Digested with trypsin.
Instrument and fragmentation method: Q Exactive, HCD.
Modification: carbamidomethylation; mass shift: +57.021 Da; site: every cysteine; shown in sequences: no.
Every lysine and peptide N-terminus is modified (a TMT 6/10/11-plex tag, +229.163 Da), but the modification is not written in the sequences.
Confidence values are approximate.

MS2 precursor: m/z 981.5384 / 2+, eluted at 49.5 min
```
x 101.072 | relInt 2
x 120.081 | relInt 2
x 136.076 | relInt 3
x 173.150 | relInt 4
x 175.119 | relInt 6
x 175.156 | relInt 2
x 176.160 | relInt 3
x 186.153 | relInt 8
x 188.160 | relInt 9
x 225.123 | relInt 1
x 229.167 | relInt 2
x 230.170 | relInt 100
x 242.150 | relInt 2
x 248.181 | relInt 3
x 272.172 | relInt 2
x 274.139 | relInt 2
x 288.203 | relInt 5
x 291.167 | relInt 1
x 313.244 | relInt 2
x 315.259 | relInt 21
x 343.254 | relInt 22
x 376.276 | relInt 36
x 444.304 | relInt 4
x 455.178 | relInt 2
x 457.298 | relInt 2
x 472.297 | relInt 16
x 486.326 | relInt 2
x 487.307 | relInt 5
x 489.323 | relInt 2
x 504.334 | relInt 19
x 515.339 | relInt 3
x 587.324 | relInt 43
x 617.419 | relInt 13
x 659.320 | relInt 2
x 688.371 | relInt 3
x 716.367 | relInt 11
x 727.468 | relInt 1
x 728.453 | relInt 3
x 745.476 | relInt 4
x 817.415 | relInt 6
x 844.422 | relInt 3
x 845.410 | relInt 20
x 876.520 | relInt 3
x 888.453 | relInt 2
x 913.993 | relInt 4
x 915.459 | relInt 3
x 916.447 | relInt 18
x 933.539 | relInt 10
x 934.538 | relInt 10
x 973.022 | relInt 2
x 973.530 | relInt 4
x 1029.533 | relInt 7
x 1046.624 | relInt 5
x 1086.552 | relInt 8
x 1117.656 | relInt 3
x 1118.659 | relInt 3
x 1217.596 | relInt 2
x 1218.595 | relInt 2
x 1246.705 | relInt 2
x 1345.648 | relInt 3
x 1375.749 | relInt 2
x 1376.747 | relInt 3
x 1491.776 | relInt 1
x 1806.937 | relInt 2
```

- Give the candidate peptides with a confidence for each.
  IEDEQ(deam)ALGMQLQK
How sure: confident, 99%

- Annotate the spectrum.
  101.07 imm(Q), 230.17 cleaved tag, 242.15 int. QL, 315.26 a1, 343.25 b1, 376.28 y1, 444.30 a2, 472.30 b2, 486.33 y2-H2O, 487.31 y2-NH3, 504.33 y2, 587.32 b3, 617.42 y3, 688.37 y10^2, 716.37 b4, 727.47 y4-H2O, 728.45 y4-NH3, 745.48 y4, 817.42 a5, 845.41 b5, 876.52 y5, 888.45 a6, 916.45 b6, 933.54 y6, 934.54 y6+i, 973.02 parent-NH3^2, 973.53 parent-NH3^2+i, 1029.53 b7, 1046.62 y7, 1086.55 b8, 1117.66 y8, 1118.66 y8+i, 1217.60 b9, 1218.60 b9+i, 1246.71 y9, 1345.65 b10, 1375.75 y10, 1376.75 y10+i

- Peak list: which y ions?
  y1, y2, y3, y4, y5, y6, y7, y8, y9 and y10.

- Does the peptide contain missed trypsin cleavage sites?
  No, none.